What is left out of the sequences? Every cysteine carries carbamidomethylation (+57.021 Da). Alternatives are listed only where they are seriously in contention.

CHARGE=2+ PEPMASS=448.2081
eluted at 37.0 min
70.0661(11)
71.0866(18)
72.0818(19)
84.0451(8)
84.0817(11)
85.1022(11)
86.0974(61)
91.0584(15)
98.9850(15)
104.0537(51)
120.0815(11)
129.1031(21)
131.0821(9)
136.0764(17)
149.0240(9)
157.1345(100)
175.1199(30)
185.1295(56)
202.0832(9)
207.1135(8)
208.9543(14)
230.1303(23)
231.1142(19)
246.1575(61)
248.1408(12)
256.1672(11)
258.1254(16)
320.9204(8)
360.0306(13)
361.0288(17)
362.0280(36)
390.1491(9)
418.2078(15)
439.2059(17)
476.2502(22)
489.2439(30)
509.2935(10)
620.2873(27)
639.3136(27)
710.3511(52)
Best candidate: QFMAGDAR (0.99)
Matched intensity: 31%
Bonds covered: 5 of 7
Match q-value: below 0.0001
Ions assigned: 84.0451 [imm. Q-NH3], 104.0537 [imm. M], 120.0815 [imm. F], 175.1199 [y1+], 246.1575 [y2+], 248.1408 [a2+], 258.1254 [b2-H2O+], 390.1491 [b3-NH3+], 418.2078 [y4+], 439.2059 [precursor-H2O++], 489.2439 [y5+], 620.2873 [y6+]

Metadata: Proteolysis was carried out with trypsin. Data were collected on Q Exactive.